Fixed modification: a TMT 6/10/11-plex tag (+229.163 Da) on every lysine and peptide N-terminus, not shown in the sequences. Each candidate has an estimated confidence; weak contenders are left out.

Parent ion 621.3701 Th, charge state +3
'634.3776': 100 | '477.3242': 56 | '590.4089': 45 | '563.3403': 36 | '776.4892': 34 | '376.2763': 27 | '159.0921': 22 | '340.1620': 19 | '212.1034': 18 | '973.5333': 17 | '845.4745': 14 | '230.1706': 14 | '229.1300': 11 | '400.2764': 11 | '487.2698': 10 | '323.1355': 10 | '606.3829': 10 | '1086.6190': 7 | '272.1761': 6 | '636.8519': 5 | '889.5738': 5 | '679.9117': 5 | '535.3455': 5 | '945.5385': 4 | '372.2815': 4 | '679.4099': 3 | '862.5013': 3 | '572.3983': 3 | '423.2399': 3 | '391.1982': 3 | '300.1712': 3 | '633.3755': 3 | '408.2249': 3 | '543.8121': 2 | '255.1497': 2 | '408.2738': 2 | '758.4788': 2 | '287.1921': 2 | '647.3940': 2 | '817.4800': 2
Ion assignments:
y1 +K 376.2763
y2 +T 477.3242
y3 +L 590.4089
y4 +W 776.4892
y5 +L 889.5738
b1 +G 287.1921
b2 +L 400.2764
b3 +Y 563.3403
b4 +A 634.3776
b6 +PN 845.4745
b7 +Q 973.5333
b8 +L 1086.6190
y3-18 572.3983
y4-18 758.4788
a2 372.2815
a3 535.3455
a4 606.3829
a6 817.4800
a7 945.5385
internal PN 212.1034
internal LW-28 272.1761
internal LW 300.1712
internal PNQ 340.1620
immonium W 159.0921
tag ion 230.1706
Peptide call: GLYAPNQLWLTK
Confidence in the match: 99%
Not ruled out: -
Mods: only the fixed ones
Calculated monoisotopic mass: 1861.0867 Da
Precursor error: +0.9 ppm
Backbone bonds with an ion: 10 of 11
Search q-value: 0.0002
Protein match: Signal peptidase complex catalytic subunit SEC11 (twr, Q3YMT4)
Observed mass: 1861.088 Da
Stretches of unproven order: P5-N6

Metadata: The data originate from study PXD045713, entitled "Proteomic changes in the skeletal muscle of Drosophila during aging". Sample origin: Drosophila melanogaster. Sample details: run type: fraction series; strain: w1118; material: thorax (skeletal muscle), male; mixed conditions: age 1 week and 8 weeks; fraction: 15. For digestion, trypsin was used. Instrument: Orbitrap Fusion, HCD.